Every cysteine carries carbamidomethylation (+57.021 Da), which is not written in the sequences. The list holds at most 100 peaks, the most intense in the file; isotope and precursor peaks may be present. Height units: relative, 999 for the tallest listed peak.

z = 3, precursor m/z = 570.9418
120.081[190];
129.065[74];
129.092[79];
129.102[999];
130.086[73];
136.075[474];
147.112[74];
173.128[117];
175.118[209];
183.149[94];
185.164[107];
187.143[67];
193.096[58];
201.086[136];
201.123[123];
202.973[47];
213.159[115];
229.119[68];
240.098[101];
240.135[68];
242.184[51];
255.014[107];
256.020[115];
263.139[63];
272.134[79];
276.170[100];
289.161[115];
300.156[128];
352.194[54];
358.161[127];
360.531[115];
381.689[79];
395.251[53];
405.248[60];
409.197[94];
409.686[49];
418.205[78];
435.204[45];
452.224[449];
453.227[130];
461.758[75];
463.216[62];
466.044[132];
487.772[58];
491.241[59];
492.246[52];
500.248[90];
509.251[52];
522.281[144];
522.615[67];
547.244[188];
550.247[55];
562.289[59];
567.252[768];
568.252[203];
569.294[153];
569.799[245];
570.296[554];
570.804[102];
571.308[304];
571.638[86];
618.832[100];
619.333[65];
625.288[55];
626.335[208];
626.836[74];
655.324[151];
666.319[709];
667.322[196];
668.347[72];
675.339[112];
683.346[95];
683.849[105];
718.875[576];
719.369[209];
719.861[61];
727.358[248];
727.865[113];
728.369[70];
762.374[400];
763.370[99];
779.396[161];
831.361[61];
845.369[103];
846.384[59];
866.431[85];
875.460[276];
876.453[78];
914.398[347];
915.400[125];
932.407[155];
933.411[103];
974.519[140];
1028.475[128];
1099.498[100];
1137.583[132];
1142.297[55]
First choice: LTHTGDGYSLVDYNR (very high, 99%)
Modified residues: none
Theoretical neutral mass: 1709.8009 Da
Precursor error: +1.6 ppm
Share of listed intensity explained: 35%
Cleavages seen: 9 of 14
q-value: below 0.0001
From protein: Aspartyl/glutamyl-tRNA(Asn/Gln) amidotransferase subunit B (gatB, A0ABM5LTF7)
Position in protein: 130-144
Precursor neutral mass: 1709.804 Da
Fragment matches: 175.118 y1+, 289.161 y2+, 452.224 y3+, 567.252 y4+, 666.319 y5+, 779.396 y6+, 866.431 y7+, 352.194 b3+, 625.288 b6+, 845.369 b8+, 932.407 b9+, 272.134 y2-NH3+, 435.204 y3-NH3+, 762.374 y6-NH3+, 381.689 y6-NH3++, 914.398 b9-H2O+, 187.143 a2+, 136.075 imm Y, 453.227 y3+ M+1, 568.252 y4+ M+1, 667.322 y5+ M+1, 915.400 b9-H2O+ M+1, 933.411 b9+ M+1
Likely also present: FKAEVYVLSKEEGGR, 3+, precursor 571.30. Ions: 276.170 b2+, 418.205 y4+, 547.244 y5+, 675.339 y6+, 875.460 y8+, 974.519 y9+, 1137.583 y10+

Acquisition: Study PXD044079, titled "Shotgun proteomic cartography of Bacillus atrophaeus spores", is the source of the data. The biological material was derived from Bacillus atrophaeus ATCC 9372. Enzyme used for proteolysis: trypsin. The experiment used Q Exactive HF as its mass spectrometer.